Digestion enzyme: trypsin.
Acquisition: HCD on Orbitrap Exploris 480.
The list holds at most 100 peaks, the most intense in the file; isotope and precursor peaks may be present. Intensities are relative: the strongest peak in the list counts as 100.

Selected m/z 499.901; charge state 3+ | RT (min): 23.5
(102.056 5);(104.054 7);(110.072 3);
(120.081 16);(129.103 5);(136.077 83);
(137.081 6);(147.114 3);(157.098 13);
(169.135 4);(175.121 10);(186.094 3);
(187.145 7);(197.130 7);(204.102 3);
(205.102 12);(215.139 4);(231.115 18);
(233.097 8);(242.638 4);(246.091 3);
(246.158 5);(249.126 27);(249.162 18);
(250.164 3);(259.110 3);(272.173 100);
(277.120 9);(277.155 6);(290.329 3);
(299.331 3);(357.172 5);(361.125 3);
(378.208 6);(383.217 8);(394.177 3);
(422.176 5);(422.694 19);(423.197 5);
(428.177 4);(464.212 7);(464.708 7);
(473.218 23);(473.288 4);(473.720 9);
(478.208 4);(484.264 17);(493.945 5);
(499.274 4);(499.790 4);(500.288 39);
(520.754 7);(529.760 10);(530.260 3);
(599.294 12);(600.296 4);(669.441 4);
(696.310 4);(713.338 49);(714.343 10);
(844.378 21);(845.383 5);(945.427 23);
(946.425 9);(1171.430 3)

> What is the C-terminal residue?
That is arginine (R).

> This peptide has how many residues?
It has 12 residues.

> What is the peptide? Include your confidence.
EFYLTMNDTHAR
Estimated confidence: high, 99%

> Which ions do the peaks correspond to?
y1 +R	175.121
y2 +A	246.158
y3 +H	383.217
y4 +T	484.264
y4^2	242.638
y5 +D	599.294
y6 +N	713.338
y6^2	357.172
y7 +M	844.378
y7^2	422.694
y8 +T	945.427
y8^2	473.218
y9^2 +L	529.760
b2 +EF	277.120
y6-NH3	696.310
y8-H2O^2	464.212
y8-NH3^2	464.708
y9-H2O^2	520.754
b2-H2O	259.110
b3-H2O	422.176
a1	102.056
a2	249.126
internal-LT-CO	187.145
internal-LT-H2O	197.130
internal-TM-CO	205.102
internal-LT	215.139
internal-TM	233.097
internal-MN	246.091
internal-YL-CO	249.162
internal-YL	277.155
internal-YLT	378.208
immonium M	104.054
immonium H	110.072
immonium F	120.081
immonium Y	136.077
immonium Y+i	137.081
internal-YL-CO+i	250.164
y7^2+i	423.197
y8^2+i	473.720
y9^2+i	530.260
y5+i	600.296
y6+i	714.343
y7+i	845.383
y8+i	946.425

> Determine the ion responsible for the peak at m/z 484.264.
Ion y4 is the peak at m/z 484.264: the last 4 residues (THAR), charge 1+.